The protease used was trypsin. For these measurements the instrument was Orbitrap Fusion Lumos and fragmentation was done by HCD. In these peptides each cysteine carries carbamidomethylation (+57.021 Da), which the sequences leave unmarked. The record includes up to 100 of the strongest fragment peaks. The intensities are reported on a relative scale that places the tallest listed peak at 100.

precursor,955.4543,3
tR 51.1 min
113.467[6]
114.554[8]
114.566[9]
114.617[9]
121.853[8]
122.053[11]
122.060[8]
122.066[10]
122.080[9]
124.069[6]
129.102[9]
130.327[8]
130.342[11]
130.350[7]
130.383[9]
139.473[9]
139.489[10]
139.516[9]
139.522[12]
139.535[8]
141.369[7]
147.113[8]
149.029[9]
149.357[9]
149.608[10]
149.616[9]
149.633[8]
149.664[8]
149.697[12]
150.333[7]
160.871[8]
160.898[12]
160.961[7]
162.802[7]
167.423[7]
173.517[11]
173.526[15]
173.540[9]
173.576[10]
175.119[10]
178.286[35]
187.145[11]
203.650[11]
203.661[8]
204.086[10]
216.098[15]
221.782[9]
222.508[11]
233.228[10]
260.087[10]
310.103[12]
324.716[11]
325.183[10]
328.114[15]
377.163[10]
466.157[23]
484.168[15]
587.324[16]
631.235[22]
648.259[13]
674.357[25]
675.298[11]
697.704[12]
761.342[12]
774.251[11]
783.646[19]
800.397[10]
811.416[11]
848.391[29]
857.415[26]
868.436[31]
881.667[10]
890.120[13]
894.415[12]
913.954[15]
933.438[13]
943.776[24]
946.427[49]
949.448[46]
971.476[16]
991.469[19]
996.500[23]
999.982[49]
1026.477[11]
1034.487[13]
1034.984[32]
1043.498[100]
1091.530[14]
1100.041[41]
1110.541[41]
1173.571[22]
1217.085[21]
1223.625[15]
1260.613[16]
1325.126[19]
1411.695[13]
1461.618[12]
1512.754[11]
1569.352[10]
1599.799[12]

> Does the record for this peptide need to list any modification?
No, none.

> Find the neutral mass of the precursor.
2863.341 Da, calculated as (m/z − 1.00728) × 3.

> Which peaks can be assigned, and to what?
y20 2+ (1043.498), y19 2+ (999.982), prec-H2O 3+ (949.448), y10 (1110.541), y21 2+ (1100.041), y20-NH3 2+ (1034.984), y8 (868.436), y16 2+ (857.415), y6 (674.357), y9 (996.500), y22 2+ (1173.571), y23 2+ (1217.085), y19-NH3 2+ (991.469), y25 2+ (1325.126), y24 2+ (1260.613), y18 2+ (971.476), y5 (587.324), y11 (1223.625), b3-NH3 (328.114), b2 (216.098), y17 2+ (913.954), y21-NH3 2+ (1091.530), b6-H2O (648.259), y20-H2O 2+ (1034.487), y13 (1411.695), y15 (1599.799), b7-H2O (761.342), y14 (1512.754), y7 (811.416), int. SGD (260.087), y15 2+ (800.397), int. STST (377.163), y1 (175.119)

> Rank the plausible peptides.
1) QSESSFISGDINSTSTLNQGHSLNNAR [0.99]

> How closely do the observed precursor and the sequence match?
A theoretical m/z of 955.4517 puts the error at +2.7 ppm.

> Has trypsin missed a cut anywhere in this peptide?
Count: 0.